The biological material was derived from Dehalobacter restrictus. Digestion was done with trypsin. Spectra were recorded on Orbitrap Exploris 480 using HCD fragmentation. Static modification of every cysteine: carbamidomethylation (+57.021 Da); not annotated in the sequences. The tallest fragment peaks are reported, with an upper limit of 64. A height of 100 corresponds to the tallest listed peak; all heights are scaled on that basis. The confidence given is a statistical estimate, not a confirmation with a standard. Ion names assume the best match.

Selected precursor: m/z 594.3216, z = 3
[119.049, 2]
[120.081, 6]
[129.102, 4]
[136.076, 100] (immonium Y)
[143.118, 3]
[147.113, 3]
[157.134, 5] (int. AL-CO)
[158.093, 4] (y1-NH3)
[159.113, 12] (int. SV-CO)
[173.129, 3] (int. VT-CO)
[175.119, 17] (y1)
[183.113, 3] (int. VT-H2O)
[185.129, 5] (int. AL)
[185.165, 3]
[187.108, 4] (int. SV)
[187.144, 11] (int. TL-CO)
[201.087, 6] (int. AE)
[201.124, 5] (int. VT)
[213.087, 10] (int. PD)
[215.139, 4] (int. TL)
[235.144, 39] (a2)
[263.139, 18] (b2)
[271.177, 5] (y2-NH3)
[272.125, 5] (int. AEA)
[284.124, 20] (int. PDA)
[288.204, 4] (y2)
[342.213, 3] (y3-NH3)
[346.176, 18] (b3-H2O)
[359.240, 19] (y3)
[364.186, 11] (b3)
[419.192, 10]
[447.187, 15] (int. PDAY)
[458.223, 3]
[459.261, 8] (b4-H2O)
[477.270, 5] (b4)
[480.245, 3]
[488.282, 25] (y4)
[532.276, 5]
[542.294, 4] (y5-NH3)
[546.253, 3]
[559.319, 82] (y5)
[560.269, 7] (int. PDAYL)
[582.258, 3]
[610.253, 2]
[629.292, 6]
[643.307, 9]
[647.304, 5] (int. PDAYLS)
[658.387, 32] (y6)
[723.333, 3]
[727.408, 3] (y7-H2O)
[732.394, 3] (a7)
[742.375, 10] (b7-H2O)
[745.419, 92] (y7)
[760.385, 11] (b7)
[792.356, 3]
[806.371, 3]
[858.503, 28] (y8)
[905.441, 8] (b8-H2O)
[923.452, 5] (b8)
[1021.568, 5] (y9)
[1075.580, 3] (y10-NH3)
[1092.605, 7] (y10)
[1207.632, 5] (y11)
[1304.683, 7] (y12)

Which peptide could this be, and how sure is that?
YVTLPDAYLSVAEALR (0.99)

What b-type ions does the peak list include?
b2, b3, b4, b7 and b8.

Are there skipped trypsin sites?
No missed sites.

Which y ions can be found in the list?
y1, y2, y3, y4, y5, y6, y7, y8, y9, y10, y11 and y12.